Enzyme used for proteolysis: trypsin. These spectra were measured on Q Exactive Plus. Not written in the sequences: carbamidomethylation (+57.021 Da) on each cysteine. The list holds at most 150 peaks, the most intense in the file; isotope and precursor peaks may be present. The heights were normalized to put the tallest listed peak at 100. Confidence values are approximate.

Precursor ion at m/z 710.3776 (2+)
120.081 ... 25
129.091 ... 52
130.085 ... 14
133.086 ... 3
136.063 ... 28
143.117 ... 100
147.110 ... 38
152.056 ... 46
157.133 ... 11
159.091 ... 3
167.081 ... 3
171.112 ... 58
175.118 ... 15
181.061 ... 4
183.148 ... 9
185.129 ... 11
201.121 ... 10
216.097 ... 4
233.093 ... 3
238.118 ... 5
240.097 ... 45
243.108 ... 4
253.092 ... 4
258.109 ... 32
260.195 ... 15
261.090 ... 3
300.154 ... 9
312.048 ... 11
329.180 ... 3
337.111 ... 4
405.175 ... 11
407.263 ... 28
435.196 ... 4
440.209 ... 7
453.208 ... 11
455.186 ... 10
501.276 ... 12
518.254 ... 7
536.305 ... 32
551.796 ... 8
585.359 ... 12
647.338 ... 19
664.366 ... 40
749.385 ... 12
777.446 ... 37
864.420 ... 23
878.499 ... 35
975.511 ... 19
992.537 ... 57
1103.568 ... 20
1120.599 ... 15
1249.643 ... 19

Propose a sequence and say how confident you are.
AVEQNTLQEFLK (confidence 0.99)

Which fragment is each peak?
immonium F (120.081); y1-NH3 (130.085); a2 (143.117); y1 (147.110); b2 (171.112); int. NT (216.097); int. EQ-H2O (240.097); int. QN (243.108); int. EQ (258.109); y2 (260.195); b3 (300.154); int. NTL (329.180); int. QEF (405.175); y3 (407.263); y4 (536.305); y9-H2O++ (551.796); y5-NH3 (647.338); y5 (664.366); y6 (777.446); y7 (878.499); y8-NH3 (975.511); y8 (992.537); y9-NH3 (1103.568); y9 (1120.599); y10 (1249.643)

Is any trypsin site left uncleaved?
No site was missed.

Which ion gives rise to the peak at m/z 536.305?
m/z: 536.305 | Ion: y4 | Description: the last 4 residues (EFLK), charge 1+

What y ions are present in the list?
y1, y2, y3, y4, y5, y6, y7, y8, y9 and y10.